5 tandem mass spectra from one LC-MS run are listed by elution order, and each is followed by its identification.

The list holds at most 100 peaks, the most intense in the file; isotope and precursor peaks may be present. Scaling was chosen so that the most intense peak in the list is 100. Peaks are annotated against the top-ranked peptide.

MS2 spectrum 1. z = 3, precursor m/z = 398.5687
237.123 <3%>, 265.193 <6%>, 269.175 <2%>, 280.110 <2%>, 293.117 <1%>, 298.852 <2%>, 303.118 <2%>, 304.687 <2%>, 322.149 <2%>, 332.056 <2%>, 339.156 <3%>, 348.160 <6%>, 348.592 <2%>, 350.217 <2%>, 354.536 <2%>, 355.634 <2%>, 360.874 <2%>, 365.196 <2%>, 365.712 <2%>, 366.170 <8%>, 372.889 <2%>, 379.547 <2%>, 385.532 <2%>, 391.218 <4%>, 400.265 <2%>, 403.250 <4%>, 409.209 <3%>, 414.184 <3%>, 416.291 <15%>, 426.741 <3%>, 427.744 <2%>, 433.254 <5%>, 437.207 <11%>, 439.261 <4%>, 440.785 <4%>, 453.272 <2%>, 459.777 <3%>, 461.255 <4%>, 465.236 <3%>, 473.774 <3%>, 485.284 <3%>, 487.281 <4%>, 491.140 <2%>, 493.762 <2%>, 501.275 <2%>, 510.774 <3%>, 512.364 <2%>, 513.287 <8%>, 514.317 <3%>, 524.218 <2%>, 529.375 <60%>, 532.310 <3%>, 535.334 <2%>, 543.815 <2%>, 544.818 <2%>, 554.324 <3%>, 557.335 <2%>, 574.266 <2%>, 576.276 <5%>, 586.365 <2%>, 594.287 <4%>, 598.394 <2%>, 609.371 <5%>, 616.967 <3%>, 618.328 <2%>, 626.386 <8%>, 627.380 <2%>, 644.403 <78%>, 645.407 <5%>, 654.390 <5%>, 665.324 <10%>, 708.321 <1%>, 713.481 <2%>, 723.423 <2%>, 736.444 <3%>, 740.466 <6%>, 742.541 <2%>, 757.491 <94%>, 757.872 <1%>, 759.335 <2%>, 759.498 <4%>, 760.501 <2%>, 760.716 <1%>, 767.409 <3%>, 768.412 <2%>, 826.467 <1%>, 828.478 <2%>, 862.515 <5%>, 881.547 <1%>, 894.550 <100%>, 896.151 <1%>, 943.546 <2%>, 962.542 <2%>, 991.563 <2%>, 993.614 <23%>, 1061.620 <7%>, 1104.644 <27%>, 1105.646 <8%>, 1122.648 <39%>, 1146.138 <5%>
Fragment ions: 265.19 y4^2, 298.85 y7^3, 348.16 internal EVH-H2O, 350.22 internal VHI, 366.17 internal EVH, 416.29 y3, 437.21 b4, 439.26 y7-NH3^2, 465.24 internal VHID, 512.36 y4-NH3, 529.38 y4, 626.39 y5-H2O, 627.38 y5-NH3, 644.40 y5, 645.41 y5 M+1, 665.32 b6, 740.47 y6-NH3, 757.49 y6, 894.55 y7, 993.61 y8, 1104.64 y9-H2O, 1105.65 y9-H2O M+1, 1122.65 y9
Interpretation: AEVHIDIRKL - 99%

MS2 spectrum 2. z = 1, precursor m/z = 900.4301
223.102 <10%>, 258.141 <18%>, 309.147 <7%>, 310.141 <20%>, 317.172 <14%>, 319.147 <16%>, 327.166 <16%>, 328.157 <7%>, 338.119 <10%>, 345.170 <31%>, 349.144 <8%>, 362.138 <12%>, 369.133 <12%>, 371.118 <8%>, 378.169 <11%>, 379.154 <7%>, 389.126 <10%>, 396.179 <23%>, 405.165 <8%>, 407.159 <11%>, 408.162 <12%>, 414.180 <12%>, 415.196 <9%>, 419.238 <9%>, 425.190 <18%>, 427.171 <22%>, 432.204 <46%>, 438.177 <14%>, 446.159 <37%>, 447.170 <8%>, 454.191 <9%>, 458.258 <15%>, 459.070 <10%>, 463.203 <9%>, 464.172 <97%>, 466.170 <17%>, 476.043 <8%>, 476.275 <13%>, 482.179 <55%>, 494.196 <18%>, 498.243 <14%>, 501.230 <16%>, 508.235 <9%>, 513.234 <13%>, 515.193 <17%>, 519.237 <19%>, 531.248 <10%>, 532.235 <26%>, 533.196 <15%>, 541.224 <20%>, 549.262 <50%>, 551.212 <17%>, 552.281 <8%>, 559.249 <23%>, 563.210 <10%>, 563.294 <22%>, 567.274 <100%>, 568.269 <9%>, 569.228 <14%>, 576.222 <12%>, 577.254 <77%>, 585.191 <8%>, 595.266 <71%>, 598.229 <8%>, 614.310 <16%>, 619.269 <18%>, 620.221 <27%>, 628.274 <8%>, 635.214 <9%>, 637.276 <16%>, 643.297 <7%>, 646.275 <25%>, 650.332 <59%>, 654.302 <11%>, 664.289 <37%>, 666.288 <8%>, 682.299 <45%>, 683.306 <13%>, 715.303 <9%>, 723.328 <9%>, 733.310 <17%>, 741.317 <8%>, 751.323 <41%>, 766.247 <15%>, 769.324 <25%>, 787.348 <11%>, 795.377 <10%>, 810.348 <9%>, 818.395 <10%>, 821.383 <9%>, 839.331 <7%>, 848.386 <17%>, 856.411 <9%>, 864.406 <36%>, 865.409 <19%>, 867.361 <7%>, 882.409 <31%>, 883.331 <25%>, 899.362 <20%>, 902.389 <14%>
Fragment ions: 223.10 a2, 258.14 internal SGI, 310.14 a3, 338.12 b3, 345.17 internal SSGI, 407.16 b4-H2O, 419.24 y4, 454.19 a5, 458.26 y5-H2O, 464.17 b5-H2O, 476.28 y5, 482.18 b5, 563.29 y6, 567.27 a6, 568.27 a6 M+1, 577.25 b6-H2O, 595.27 b6, 650.33 y7, 654.30 a7, 664.29 b7-H2O, 682.30 b7, 683.31 b7 M+1, 751.32 b8-H2O, 769.32 b8, 795.38 y8-H2O, 882.41 precursor-H2O
Interpretation: SYSSGISSL - 99%

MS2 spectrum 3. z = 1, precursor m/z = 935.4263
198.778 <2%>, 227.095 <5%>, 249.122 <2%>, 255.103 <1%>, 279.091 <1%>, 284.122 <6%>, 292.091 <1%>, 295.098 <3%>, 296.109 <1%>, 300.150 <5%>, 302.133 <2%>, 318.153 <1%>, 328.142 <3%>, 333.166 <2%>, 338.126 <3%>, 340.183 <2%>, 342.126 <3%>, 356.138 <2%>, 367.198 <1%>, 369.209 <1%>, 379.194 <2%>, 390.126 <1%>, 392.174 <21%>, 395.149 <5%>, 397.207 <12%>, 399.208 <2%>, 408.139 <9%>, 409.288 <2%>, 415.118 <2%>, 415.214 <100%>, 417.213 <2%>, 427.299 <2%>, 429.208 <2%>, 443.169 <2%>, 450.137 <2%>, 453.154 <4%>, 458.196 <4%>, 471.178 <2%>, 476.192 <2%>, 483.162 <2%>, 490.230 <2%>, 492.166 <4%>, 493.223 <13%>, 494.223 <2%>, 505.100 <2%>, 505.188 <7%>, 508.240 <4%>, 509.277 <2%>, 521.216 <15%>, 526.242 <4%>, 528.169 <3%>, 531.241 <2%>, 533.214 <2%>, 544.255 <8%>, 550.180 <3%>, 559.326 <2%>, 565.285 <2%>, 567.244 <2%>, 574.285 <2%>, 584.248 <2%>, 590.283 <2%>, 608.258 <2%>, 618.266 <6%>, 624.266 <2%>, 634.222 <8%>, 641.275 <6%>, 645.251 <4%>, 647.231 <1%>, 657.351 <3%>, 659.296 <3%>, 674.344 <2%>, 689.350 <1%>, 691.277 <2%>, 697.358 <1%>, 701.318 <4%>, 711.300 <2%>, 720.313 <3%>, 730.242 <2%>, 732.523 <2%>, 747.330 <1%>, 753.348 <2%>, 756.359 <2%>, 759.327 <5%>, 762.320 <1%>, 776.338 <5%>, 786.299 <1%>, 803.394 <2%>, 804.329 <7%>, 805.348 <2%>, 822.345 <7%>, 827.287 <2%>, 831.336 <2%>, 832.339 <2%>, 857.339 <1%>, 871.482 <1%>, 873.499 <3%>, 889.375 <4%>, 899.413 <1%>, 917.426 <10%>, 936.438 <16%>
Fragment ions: 279.09 internal YD, 284.12 internal PEG, 300.15 y3-H2O, 318.15 y3, 338.13 internal EPE-H2O, 342.13 internal DEP, 356.14 internal EPE, 390.13 internal YDE-H2O, 392.17 b3, 397.21 y4-H2O, 408.14 internal YDE, 415.21 y4, 493.22 a4, 494.22 a4 M+1, 505.19 internal YDEP, 521.22 b4, 526.24 y5-H2O, 544.26 y5, 590.28 a5, 618.27 b5, 641.28 y6-H2O, 659.30 y6, 747.33 b6, 776.34 a7, 804.33 b7, 822.35 y7, 917.43 precursor-H2O
Interpretation: IYDEPEGL - 99%

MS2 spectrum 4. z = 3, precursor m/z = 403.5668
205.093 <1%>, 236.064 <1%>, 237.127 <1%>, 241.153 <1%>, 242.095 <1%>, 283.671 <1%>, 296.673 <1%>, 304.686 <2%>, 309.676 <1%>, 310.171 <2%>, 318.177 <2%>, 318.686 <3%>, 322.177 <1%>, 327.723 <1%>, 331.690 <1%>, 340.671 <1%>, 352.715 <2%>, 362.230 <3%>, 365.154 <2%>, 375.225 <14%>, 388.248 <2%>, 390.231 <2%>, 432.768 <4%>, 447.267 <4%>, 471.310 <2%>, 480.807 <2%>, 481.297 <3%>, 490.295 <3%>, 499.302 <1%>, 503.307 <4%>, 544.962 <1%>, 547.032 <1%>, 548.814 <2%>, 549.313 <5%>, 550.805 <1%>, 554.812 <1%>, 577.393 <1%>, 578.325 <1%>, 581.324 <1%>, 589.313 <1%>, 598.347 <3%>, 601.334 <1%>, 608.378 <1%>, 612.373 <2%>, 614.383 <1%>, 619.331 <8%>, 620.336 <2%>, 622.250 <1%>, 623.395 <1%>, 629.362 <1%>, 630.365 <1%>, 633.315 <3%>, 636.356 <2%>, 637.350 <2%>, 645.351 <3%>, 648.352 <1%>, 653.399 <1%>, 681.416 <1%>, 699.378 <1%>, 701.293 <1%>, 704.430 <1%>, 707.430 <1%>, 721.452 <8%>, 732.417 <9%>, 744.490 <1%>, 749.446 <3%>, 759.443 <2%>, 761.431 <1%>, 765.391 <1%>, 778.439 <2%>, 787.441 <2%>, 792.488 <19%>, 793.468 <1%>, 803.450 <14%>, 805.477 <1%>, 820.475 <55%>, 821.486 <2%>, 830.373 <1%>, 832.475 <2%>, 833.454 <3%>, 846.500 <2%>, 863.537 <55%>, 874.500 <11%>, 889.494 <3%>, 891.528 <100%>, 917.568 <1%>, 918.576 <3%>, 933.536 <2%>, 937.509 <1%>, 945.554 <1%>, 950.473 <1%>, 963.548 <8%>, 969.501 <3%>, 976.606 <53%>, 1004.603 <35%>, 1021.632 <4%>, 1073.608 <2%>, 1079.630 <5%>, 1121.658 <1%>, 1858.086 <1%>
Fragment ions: 205.09 y1, 241.15 b4-H2O^2, 309.68 b5-H2O^2, 310.17 b5-NH3^2, 318.18 y2, 318.69 b5^2, 375.23 b6^2, 471.31 a4, 481.30 b4-H2O, 499.30 b4, 619.33 b5-NH3, 620.34 b5-NH3 M+1, 636.36 b5, 721.45 a6, 732.42 b6-NH3, 749.45 b6, 792.49 a7, 803.45 b7-NH3, 820.48 b7, 821.49 b7 M+1, 874.50 b8-NH3, 891.53 b8, 976.61 a9, 1004.60 b9
Interpretation: RVRSHLAALW - 99%

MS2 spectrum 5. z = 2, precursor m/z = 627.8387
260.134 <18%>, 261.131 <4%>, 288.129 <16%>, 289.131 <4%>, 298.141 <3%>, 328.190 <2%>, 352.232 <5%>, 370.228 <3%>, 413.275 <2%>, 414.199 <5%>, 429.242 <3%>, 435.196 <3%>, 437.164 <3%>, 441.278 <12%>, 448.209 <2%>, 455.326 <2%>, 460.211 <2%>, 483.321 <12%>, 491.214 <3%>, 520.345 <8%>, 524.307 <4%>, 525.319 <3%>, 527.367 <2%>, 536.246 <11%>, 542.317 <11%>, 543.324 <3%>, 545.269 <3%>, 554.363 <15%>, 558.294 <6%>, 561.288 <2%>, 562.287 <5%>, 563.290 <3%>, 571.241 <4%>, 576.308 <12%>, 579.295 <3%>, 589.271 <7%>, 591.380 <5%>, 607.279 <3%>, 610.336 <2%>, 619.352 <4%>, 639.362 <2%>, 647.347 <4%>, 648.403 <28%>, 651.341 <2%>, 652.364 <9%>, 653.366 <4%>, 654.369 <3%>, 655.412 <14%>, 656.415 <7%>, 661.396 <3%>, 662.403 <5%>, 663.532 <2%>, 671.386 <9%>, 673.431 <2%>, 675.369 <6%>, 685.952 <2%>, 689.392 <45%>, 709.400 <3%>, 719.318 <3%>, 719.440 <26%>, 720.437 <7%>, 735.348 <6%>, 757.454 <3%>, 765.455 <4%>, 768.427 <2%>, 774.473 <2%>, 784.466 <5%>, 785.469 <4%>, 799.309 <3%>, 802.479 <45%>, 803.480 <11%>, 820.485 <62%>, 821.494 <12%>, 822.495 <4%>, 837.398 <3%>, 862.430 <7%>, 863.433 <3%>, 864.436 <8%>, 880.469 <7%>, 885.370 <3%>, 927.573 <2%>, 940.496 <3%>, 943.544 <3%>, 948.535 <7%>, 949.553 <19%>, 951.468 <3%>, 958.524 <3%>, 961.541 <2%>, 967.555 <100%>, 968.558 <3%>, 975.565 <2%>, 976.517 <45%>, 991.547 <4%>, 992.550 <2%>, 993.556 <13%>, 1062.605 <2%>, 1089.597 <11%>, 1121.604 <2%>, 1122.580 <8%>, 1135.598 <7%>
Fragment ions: 260.13 a2, 288.13 b2, 289.13 b2 M+1, 328.19 internal AGAK, 435.20 b3, 520.35 y4, 536.25 b4, 579.30 a5, 589.27 b5-H2O, 591.38 y5, 607.28 b5, 648.40 y6, 719.44 y7, 720.44 y7 M+1, 735.35 b7, 802.48 y8-H2O, 803.48 y8-H2O M+1, 820.49 y8, 821.49 y8 M+1, 822.50 y8 M+2, 948.54 a9, 949.55 y9-H2O, 967.56 y9, 968.56 y9 M+1, 976.52 b9, 1089.60 b10
Interpretation: TWFTAGAKLLF - 99%

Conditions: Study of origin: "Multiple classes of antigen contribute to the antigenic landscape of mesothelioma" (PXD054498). Derived from Homo sapiens. Recorded for this sample: material: pleural effusion cells; clinical group: epithelioid malignant pleural mesothelioma; extract: HLA class I peptides (W6/32 immunoprecipitation). Note that the peptides were measured with no protease digestion. Acquisition instrument: Bruker Daltonics timsTOF series.